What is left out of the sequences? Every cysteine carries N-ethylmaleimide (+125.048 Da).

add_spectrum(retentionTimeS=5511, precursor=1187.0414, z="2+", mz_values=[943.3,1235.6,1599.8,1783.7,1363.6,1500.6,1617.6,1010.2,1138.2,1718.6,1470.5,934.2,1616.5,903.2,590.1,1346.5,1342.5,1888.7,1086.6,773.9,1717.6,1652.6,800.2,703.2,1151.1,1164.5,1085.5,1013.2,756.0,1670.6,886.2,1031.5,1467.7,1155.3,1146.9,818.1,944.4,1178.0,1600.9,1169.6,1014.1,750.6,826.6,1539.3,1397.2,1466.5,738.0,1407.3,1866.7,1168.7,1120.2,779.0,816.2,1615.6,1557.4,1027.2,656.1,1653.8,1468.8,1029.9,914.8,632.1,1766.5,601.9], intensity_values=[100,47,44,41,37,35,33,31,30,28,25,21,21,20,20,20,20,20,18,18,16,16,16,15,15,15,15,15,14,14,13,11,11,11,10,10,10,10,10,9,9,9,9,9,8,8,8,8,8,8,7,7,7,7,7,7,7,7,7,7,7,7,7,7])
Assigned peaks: y5 = 590.1, y6 +L = 703.2, y7 +L = 816.2, y8 +S = 903.2, y9 +Q = 1031.5, y11 +GF = 1235.6, y12 +Q = 1363.6, y13 +H = 1500.6, y13++ = 750.6, y14 +V = 1599.8, y14++ = 800.2, y17++ +GGD = 914.8, y18++ +G = 943.3, y20++ +GN[Deamidated] = 1029.9, b6 = 601.9, b8 +GD = 773.9, b10 +VH = 1010.2, b11 +Q = 1138.2, b13 +GF = 1342.5, b14 +Q = 1470.5, b15 +S = 1557.4, b16 +L = 1670.6, b17 +L = 1783.7, y12-NH3 = 1346.5, b8-H2O = 756.0, b11-H2O = 1120.2, b15-H2O = 1539.3, b16-H2O = 1652.6, b17-NH3 = 1766.5, b18-H2O = 1866.7, y8-NH3 or y16++ = 886.2, p-H2O++ = 1178.0, y14 isotope = 1600.9, b16-H2O isotope = 1653.8
Sequence: CSGN[Deamidated]GGGDVHQGFQSLLTEVNK
Posterior probability: 0.95
Alternative assignments: -
Modifications: deamidation on N4; Formula: C99H153N29O37S; Backbone bonds with an ion: 13 of 21; Precursor neutral mass: 2372.068 Da; Order not fixed by the main ion series: C1-S2, G3-N4, G7-D8, G12-F13, T18-K22

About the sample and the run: Digestion enzyme: trypsin. Peptides were fragmented with CID and the spectra were recorded on Orbitrap Fusion Lumos. Fragment masses are of low resolution, good to about 0.5 m/z.